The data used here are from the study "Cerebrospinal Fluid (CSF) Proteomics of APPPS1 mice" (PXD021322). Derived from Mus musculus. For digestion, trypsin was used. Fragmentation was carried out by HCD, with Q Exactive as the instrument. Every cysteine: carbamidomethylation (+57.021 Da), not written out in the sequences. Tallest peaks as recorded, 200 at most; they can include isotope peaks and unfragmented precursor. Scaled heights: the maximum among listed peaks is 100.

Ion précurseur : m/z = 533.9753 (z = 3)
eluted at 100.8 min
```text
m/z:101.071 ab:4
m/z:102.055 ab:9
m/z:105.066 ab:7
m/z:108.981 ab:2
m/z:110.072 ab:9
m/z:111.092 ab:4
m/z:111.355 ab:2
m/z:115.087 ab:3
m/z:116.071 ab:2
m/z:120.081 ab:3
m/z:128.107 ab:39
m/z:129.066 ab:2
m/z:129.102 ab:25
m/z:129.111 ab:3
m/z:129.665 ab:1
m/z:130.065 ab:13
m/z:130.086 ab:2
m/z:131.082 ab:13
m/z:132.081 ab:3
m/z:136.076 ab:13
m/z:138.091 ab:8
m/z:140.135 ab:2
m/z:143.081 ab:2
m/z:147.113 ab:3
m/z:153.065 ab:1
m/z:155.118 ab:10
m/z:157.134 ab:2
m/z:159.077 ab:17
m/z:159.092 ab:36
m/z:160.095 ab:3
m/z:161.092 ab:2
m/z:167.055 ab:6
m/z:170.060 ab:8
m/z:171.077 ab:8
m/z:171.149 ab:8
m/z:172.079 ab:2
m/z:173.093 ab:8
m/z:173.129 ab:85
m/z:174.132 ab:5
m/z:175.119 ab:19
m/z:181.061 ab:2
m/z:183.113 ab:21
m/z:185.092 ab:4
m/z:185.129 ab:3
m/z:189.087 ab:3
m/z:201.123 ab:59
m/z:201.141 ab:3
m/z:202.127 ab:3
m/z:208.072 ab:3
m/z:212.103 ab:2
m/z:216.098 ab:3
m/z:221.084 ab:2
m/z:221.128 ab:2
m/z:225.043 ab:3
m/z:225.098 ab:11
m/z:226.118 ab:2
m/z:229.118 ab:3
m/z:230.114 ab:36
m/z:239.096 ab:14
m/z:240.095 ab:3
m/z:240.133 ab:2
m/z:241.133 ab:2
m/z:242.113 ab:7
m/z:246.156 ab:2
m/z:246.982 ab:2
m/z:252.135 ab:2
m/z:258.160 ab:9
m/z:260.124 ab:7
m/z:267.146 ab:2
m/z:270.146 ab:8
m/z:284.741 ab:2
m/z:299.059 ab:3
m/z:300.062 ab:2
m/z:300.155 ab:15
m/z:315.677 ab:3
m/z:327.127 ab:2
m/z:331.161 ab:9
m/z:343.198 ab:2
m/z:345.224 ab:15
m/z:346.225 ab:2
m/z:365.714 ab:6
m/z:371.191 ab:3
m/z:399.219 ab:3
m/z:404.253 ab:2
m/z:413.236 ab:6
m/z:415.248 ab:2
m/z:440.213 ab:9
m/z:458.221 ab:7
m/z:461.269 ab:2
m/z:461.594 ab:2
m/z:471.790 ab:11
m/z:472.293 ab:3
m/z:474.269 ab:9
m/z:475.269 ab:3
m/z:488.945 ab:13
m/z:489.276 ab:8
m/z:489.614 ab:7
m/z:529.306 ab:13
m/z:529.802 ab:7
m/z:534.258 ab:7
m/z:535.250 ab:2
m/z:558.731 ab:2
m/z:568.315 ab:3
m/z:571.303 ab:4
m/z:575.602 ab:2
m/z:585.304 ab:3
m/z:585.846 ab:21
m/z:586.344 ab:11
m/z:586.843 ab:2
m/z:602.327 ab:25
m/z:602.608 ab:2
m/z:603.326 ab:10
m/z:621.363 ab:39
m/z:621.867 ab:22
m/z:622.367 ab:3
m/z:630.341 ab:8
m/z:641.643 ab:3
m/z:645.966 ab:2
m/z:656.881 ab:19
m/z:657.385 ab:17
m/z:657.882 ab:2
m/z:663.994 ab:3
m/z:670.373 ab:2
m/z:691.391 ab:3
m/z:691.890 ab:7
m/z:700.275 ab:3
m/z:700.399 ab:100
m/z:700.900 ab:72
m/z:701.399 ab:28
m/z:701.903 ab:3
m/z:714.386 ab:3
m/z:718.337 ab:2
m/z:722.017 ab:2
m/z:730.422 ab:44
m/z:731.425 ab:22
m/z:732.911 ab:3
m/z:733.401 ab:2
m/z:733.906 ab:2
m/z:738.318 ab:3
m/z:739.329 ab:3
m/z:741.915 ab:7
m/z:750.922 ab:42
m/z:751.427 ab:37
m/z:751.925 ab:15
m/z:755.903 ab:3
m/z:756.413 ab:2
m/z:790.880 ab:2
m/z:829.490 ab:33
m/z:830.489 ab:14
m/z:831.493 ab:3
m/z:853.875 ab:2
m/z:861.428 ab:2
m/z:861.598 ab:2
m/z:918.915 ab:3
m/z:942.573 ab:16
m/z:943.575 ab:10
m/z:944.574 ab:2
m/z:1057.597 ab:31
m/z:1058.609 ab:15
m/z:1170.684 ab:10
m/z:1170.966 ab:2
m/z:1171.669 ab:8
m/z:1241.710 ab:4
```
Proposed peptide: VTSAALDLVKQEGLR (99%)
Theoretical neutral mass: 1598.8992 Da
Explained intensity: 71%
Cleavages seen: 13 of 14
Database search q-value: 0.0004
Protein match: Phospholipid transfer protein (Pltp, P55065)
Location: 26-40
Taxon: Mus musculus
Stretches of unproven order: G13-L14
Peaks accounted for: 101.07 [imm. Q]; 102.06 [imm. E]; 115.09 [int AA-CO]; 131.08 [int SA-CO]; 143.08 [int AA]; 157.13 [int AL-CO]; 159.08 [int SA]; 161.09 [int TS-CO]; 171.08 [int TS-H2O]; 172.08 [int TS-H2O iso1]; 173.13 [a2]; 174.13 [a2 iso1]; 175.12 [y1]; 183.11 [b2-H2O]; 185.13 [int AL]; 189.09 [int TS]; 201.12 [b2]; 202.13 [b2 iso1]; 212.10 [int SAA-H2O]; 229.12 [int LD]; 230.11 [int SAA]; 242.11 [int TSA-H2O]; 260.12 [int TSA]; 270.15 [b3-H2O]; 300.16 [int ALD]; 331.16 [int TSAA]; 343.20 [int SAAL]; 345.22 [y3]; 346.23 [y3 iso1]; 365.71 [y6++]; 371.19 [int AALD]; 413.24 [int ALDL]; 415.25 [y7++]; 471.79 [y8++]; 472.29 [y8++ iso1]; 474.27 [y4]; 475.27 [y4 iso1]; 529.31 [y9++]; 585.30 [y5-NH3]; 585.85 [y10++]; 586.34 [y10++ iso1]; 586.84 [y10++ iso2]; 602.33 [y5]; 603.33 [y5 iso1]; 621.36 [y11++]; 621.87 [y11++ iso1]; 622.37 [y11++ iso2]; 656.88 [y12++]; 657.39 [y12++ iso1]; 657.88 [y12++ iso2]; 691.39 [y13-H2O++]; 691.89 [y13-NH3++]; 700.40 [y13++]; 700.90 [y13++ iso1]; 701.40 [y13++ iso2]; 701.90 [y13++ iso3]; 730.42 [y6]; 731.43 [y6 iso1]; 741.92 [y14-H2O++]; 750.92 [y14++]; 751.43 [y14++ iso1]; 751.93 [y14++ iso2]; 829.49 [y7]; 830.49 [y7 iso1]; 831.49 [y7 iso2]; 942.57 [y8]; 943.58 [y8 iso1]; 944.57 [y8 iso2]; 1057.60 [y9]; 1058.61 [y9 iso1]; 1170.68 [y10]; 1241.71 [y11]